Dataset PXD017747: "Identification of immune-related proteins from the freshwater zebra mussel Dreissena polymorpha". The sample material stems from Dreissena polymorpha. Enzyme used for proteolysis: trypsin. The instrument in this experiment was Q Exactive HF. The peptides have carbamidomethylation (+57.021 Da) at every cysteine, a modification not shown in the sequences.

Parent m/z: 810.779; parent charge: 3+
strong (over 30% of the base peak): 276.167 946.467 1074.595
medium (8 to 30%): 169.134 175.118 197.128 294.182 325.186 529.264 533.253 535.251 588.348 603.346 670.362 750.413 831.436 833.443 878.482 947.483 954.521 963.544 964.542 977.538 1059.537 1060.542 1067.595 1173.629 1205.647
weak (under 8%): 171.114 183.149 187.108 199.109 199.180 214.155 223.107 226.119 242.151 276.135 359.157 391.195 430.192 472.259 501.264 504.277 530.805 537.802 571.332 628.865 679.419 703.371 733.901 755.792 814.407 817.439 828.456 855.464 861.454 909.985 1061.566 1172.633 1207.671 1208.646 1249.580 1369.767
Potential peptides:
1. VSGDGIKPTVLASMPVQFVIDTR [90%]
PTMs: none; Monoisotopic mass: 2429.2988 Da; Explained intensity: 58%; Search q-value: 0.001; Order taken from the database: V1-S2, G3-D4, G5-I6, K7-T9, A12-S13
Ions assigned: y1+ (175.118) | y2+ (276.167) | y3+ (391.195) | y4+ (504.277) | y5+ (603.346) | y6+ (750.413) | y7+ (878.482) | y8+ (977.538) | y9+ (1074.595) | y9++ (537.802) | y10+ (1205.647) | b2+ (187.108) | b4+ (359.157) | b6+ (529.264) | b9+ (855.464) | b10+ (954.521) | b11+ (1067.595) | y7-NH3+ (861.454) | b3-H2O+ (226.119) | b13-H2O+ (1207.671) | b13-NH3+ (1208.646) | b14-NH3++ (670.362) | a6+ (501.264) | internal PV-CO (169.134) | internal GI (171.114) | internal PV (197.128) | internal PT (199.109) | internal QF (276.135) | internal PVQ (325.186) | internal PVQF (472.259)